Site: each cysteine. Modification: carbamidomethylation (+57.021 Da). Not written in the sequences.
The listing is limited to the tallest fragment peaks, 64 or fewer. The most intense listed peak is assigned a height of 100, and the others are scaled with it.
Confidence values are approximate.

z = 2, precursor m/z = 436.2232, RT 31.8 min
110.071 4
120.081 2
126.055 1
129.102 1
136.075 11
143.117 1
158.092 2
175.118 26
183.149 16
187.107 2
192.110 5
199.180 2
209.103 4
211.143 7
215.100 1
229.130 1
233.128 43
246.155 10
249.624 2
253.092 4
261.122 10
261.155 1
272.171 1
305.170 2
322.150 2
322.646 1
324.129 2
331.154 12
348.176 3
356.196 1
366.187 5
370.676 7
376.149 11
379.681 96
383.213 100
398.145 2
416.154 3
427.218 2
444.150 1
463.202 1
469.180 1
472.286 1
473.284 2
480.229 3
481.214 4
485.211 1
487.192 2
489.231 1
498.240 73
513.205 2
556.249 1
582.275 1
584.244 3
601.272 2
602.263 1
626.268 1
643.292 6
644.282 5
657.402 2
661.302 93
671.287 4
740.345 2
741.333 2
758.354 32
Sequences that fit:
- LPYDHAR, 99%
Mass error: -3.4 ppm
From protein: Receptor-type tyrosine-protein phosphatase-like N (PTPRN, Q16849)
Position in protein: 744-750
Protein's organism: Homo sapiens
Neutral mass: 870.432 Da
Peak labels: y3 = 383.213, y6(2+) = 379.681, y5 = 661.302, y4 = 498.240, int(PY-28) = 233.128, y6 = 758.354, y1 = 175.118, a2 = 183.149, y5(2+) = 331.154, int(PYD) = 376.149, imm(Y) = 136.075, y2 = 246.155, int(PY) = 261.122, b2 = 211.143, y6-18(2+) = 370.676, y5-18 = 643.292, y5-17 = 644.282, y3-17 = 366.187, y4-17 = 481.214, int(HA) = 209.103, imm(H) = 110.071, int(DH) = 253.092, y4-18 = 480.229, int(YDH) = 416.154, int(PYDHA) = 584.244, y4(2+) = 249.624, int(YDHA) = 487.192, y6-18 = 740.345, y5-18(2+) = 322.150, y6-17 = 741.333, y1-17 = 158.092, int(DHA) = 324.129, int(PYDH) = 513.205, parent-18(2+) = 427.218, b3-18 = 356.196, b4 = 489.231, y2-17 = 229.130

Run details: The specimen is from Homo sapiens. Tandem mass spectra were obtained by HCD.